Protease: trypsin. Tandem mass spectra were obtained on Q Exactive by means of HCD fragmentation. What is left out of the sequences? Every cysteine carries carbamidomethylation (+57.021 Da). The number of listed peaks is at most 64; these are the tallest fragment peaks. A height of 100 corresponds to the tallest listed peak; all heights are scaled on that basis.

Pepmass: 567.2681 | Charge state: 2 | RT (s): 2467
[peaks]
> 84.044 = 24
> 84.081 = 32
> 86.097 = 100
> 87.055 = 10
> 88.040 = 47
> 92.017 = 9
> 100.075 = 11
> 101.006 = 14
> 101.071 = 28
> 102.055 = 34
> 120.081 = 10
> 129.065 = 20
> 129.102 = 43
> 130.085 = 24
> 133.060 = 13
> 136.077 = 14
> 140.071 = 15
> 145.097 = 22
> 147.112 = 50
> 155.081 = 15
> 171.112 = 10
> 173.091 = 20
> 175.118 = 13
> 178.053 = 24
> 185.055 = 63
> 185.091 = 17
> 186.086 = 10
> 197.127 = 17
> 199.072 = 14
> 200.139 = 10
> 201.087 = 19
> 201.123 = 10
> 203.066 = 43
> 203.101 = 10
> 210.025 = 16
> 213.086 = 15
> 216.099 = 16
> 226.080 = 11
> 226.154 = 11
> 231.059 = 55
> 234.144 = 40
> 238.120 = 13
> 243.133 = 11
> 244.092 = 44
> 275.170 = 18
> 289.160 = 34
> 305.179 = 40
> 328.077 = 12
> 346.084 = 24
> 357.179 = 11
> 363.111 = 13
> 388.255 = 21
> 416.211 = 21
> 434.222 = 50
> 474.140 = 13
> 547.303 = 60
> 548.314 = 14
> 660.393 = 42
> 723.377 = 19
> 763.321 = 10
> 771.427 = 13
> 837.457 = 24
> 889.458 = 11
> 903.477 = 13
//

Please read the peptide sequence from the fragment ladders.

From precursor m/z 567.2681 and charge 2+, the neutral mass comes to 1132.522 Da.

The y ladder begins at 19.018 (water plus a proton) and is read from the C-terminus:
y1 147.112: +128.094 = K
y2 234.144: +87.032 = S
y3 305.179: +71.035 = A
y4 434.222: +129.043 = E
y5 547.303: +113.081 = L/I
y6 660.393: +113.090 = L/I
y8 903.477: +243.084 = a gap (could be D + Q, or E + N, or G + W, in either order)
Gap from the last y ion to MH+: 230.05 = tentatively D + D

We read the b series from the N-terminus, starting from a proton (1.007):
b2 231.059: +230.052 = tentatively D + D
b3 346.084: +115.025 = D
b4 474.140: +128.056 = Q

From these steps alone: {230.052}DQLLEASK. Read L as L or I.

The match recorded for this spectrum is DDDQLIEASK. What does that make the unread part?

230.052: DD, 230.054 by calculation
Its calculated mass is 1132.525 Da, and the precursor gives 1132.522.

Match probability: 99%
Peak labels: {"84.044": "E-H2O immonium", "84.081": "K-NH3 immonium", "86.097": "L/I immonium", "88.040": "a1", "101.071": "Q immonium", "102.055": "E immonium", "129.102": "y1-H2O", "130.085": "y1-NH3", "147.112": "y1", "173.091": "int(EA-CO)", "201.087": "int(EA)", "203.066": "a2", "216.099": "int(DQ-CO)", "231.059": "b2", "234.144": "y2", "243.133": "int(IE)", "244.092": "int(DQ)", "305.179": "y3", "328.077": "b3-H2O", "346.084": "b3", "416.211": "y4-H2O", "434.222": "y4", "474.140": "b4", "547.303": "y5", "660.393": "y6", "771.427": "y7-NH3", "903.477": "y8"}